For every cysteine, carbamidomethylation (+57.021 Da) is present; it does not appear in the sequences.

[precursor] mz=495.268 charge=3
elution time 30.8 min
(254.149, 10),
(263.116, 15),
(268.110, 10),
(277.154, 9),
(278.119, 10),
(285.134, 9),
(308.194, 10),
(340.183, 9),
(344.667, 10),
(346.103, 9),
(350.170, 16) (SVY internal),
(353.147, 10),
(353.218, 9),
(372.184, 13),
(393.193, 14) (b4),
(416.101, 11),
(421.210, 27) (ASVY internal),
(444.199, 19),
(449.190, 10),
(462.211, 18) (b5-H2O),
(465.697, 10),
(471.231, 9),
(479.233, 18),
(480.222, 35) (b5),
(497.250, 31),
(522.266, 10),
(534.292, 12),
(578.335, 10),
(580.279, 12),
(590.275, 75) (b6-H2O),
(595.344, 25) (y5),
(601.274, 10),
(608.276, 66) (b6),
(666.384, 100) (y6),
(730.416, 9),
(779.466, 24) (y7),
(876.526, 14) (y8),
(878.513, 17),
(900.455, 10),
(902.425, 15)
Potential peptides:
- AHPSSQPLASVYVK	0.90
Chemical formula: C67H106N18O20
Backbone bonds with an ion: 6 of 13

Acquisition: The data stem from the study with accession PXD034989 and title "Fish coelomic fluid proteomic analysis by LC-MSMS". The proteins underwent trypsin digestion. Analysis was carried out on timsTOF Pro.